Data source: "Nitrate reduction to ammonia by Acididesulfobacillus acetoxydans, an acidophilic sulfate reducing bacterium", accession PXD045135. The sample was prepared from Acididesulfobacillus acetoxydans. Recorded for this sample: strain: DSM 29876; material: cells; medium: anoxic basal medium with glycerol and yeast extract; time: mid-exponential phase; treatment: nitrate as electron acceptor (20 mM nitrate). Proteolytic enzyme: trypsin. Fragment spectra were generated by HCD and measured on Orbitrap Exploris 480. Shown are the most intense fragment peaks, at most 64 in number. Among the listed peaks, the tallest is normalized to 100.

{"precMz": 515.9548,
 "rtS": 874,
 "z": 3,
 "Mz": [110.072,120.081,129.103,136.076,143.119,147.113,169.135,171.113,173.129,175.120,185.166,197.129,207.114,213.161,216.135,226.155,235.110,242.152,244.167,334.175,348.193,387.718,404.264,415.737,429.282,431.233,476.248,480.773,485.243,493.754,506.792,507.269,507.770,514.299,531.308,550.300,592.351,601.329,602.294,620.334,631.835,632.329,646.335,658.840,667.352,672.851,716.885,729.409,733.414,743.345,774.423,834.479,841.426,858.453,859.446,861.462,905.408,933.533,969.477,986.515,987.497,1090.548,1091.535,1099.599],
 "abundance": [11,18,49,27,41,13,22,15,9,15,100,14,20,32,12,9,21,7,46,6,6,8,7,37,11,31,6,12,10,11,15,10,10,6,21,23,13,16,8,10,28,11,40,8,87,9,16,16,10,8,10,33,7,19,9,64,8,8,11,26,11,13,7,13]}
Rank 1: IVAYIQEHYGKPK
Posterior probability: 99%
Modified residues: none; Elemental formula: C73H112N18O19; Monoisotopic mass: 1544.8351 Da; Intensity explained: 57%; Protein match: Heavy-metal chelation domain protein (DEACI_0595, A0A8S0W6L2); Location: 131-143; Protein's organism: Acididesulfobacillus acetoxydans; Neutral mass: 1544.843 Da; Residues the ladder does not order: G10-K11
Assignments: {"110.072": "immonium H", "129.103": "y1-H2O", "136.076": "immonium Y", "143.119": "internal VA-CO", "147.113": "y1", "171.113": "internal VA", "185.166": "a2", "207.114": "internal AY-CO", "213.161": "b2", "226.155": "y2-H2O", "235.110": "internal AY", "242.152": "internal IQ", "244.167": "y2", "334.175": "internal VAY", "348.193": "internal AYI", "429.282": "y4", "485.243": "y8-NH3²⁺", "493.754": "y8²⁺", "550.300": "y9²⁺", "592.351": "y5", "631.835": "y10²⁺", "658.840": "y11-NH3²⁺", "667.352": "y11²⁺", "716.885": "y12²⁺", "729.409": "y6", "841.426": "y7-NH3", "858.453": "y7", "969.477": "y8-NH3", "986.515": "y8", "1099.599": "y9"}